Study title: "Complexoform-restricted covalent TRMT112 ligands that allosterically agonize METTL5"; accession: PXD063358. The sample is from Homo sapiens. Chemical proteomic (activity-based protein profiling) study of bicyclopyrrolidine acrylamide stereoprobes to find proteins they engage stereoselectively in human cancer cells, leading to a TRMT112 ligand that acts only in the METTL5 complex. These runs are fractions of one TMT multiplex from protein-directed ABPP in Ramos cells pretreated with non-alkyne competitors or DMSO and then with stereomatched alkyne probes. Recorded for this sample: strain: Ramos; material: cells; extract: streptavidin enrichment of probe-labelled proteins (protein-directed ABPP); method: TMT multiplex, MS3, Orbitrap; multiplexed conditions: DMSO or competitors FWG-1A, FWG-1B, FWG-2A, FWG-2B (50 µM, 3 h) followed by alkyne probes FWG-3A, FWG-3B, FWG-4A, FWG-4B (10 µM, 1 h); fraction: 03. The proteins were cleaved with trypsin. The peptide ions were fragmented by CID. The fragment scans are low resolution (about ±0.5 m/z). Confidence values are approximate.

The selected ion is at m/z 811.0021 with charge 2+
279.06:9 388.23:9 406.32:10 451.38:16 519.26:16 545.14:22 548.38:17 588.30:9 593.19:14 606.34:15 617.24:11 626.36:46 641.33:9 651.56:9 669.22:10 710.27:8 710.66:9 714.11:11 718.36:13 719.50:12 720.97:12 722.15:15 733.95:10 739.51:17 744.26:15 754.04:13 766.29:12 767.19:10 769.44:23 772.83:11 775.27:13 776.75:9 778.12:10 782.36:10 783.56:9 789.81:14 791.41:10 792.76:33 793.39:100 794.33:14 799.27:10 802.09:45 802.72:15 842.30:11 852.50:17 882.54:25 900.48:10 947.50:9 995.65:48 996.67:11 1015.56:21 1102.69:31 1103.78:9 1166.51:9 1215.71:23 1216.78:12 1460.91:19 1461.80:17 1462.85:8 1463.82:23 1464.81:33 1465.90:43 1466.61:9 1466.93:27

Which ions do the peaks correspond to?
{"y5": 626.36, "y6 +L": 739.51, "y7 +L": 852.50, "y8 +Y": 1015.56, "y9 +S": 1102.69, "y10 +L": 1215.71, "b1 +(tmtpro)-T": 406.32, "b2 +L": 519.26, "b3 +S": 606.34, "b4 +Y": 769.44, "b5 +L": 882.54, "b6 +L": 995.65, "b3-H2O": 588.30, "p-H2O^2+": 802.09, "b6 M+1": 996.67, "y9 M+1": 1103.78, "y10 M+1": 1216.78}

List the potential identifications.
1) (tmtpro)-TLSYLLPLLQR (99%)

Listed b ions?
b1, b2, b3, b4, b5 and b6.

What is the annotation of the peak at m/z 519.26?
Identity of m/z 519.26: b2 - the first 2 residues (TL), charge 1+.

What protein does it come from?
Probable ATP-dependent RNA helicase DDX28 (DDX28, Q9NUL7), residues 179 to 189.

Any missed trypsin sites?
No.